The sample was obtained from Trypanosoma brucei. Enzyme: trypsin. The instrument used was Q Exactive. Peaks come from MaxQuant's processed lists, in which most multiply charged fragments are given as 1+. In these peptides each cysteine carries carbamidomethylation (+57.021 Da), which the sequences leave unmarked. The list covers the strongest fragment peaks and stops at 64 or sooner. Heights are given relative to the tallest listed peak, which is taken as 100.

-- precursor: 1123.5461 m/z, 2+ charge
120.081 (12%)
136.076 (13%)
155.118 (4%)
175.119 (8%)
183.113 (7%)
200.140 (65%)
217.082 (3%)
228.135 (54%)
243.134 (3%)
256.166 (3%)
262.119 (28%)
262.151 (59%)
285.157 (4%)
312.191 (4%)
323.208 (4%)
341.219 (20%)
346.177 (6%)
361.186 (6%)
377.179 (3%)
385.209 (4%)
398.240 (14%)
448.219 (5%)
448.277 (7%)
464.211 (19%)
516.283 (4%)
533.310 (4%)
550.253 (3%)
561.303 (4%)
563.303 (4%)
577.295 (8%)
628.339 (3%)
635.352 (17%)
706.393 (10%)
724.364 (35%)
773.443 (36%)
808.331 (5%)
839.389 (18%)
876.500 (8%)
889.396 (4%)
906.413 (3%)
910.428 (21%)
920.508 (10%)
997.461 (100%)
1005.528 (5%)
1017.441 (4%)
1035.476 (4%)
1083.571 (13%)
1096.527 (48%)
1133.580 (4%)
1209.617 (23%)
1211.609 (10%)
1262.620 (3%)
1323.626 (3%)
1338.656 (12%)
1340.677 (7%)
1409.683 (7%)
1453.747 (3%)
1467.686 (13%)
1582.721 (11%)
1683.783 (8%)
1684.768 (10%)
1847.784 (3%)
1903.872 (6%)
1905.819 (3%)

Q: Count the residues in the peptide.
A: Residues: 19.

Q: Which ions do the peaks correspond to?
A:
ion	m/z
y4	448.277
y5	563.303
y7	773.443
y8	920.508
y9	1083.571
y11	1340.677
y12	1453.747
b2	262.119
b3	361.186
b4	448.219
b8	906.413
b14	1683.783
y11-17	1323.626
b8-17	889.396
b9-17	1017.441
Imm-F	120.081
Imm-Y	136.076

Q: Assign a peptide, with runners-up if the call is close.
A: FNVSETDLQEYFPLDTTVK - 99%